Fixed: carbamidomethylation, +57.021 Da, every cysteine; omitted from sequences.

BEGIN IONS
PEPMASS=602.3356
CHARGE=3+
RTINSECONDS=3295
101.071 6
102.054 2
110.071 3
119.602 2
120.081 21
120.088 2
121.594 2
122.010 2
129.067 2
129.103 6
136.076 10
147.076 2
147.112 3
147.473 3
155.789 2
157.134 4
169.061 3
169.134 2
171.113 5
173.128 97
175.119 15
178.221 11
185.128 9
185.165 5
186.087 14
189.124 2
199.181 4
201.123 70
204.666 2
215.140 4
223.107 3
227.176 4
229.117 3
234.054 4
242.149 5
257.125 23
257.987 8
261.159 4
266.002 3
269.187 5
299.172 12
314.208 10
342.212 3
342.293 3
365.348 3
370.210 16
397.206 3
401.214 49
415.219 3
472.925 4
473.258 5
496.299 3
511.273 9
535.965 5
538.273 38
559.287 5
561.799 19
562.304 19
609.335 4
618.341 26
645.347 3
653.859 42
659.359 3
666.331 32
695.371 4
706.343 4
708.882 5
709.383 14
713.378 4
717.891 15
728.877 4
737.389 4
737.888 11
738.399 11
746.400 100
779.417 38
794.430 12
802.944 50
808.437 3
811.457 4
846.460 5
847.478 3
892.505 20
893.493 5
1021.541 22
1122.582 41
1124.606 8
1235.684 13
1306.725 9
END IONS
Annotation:
m/z 175.119: y1 +R
m/z 401.214: y3 +PE
m/z 538.273: y4 +H
m/z 666.331: y5 +Q
m/z 779.417: y6 +L
m/z 892.505: y7 +I
m/z 1021.541: y8 +E
m/z 511.273: y8 2+
m/z 1122.582: y9 +T
m/z 561.799: y9 2+
m/z 1235.684: y10 +L
m/z 618.341: y10 2+
m/z 653.859: y11 2+ +A
m/z 717.891: y12 2+ +Q
m/z 746.400: y13 2+ +G
m/z 802.944: y14 2+ +I
m/z 201.123: b2 +SL
m/z 314.208: b3 +I
m/z 609.335: y10-H2O 2+
m/z 645.347: y11-NH3 2+
m/z 708.882: y12-H2O 2+
m/z 709.383: y12-NH3 2+
m/z 737.389: y13-H2O 2+
m/z 737.888: y13-NH3 2+
m/z 794.430: y14-NH3 2+
m/z 173.128: a2
m/z 157.134: AL-CO internal
m/z 171.113: IG internal
m/z 185.128: AL internal
m/z 186.087: GQ internal
m/z 199.181: LI-CO internal
m/z 215.140: LT internal
m/z 227.176: LI internal
m/z 242.149: LQ internal
m/z 257.125: GQA internal
m/z 299.172: IGQ internal
m/z 370.210: IGQA internal
m/z 415.219: ALTE internal
m/z 101.071: imm Q
m/z 102.054: imm E
m/z 110.071: imm H
m/z 562.304: y9 2+ 13C
m/z 738.399: y13-NH3 2+ 13C
Best hit: SLIGQALTEILQHPER
Assignment confidence: very strong
Monoisotopic mass: 1803.9843 Da | Mass error: +0.4 ppm | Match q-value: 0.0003 | Order not fixed by the main ion series: S1-L2, P14-E15

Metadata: Precursors were fragmented using HCD; instrument: Orbitrap Fusion ETD. The sample consists of synthetic peptides.